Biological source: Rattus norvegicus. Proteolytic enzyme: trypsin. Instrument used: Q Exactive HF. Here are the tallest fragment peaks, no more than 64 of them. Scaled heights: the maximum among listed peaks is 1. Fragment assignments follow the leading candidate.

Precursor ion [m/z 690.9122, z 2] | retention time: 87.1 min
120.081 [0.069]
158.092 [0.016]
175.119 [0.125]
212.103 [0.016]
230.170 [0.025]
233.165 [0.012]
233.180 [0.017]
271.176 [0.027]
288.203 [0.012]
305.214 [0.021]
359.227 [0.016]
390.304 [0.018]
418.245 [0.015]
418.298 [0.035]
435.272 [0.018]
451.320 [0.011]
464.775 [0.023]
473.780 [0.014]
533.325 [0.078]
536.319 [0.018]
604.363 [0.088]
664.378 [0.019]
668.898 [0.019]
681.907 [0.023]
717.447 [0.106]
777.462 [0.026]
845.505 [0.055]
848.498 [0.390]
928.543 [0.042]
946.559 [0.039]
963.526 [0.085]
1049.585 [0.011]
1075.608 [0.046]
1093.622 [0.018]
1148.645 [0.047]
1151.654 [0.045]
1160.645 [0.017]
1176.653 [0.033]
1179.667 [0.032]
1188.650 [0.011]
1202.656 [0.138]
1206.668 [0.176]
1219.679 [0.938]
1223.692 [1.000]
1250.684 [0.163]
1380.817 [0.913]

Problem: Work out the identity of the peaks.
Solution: 1380.817 precursor | 848.498 y7 | 175.119 y1 | 717.447 b4 | 604.363 b3 | 963.526 y8 | 533.325 b2 | 120.081 immonium F | 845.505 b5 | 1075.608 b7-H2O | 928.543 b6-H2O | 946.559 b6 | 418.298 b1 | 271.176 y2-NH3 | 777.462 y6 | 681.907 precursor-H2O++ | 305.214 cleaved tag | 664.378 y5 | 390.304 a1 | 1093.622 b7 | 435.272 y3 | 536.319 y4 | 158.092 y1-NH3 | 418.245 y3-NH3 | 288.203 y2

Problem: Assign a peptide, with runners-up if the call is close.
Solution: [TMTpro]-LDALQTFIR
Certainty: confident, 99%

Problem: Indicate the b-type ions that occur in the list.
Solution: b1, b2, b3, b4, b5, b6 and b7.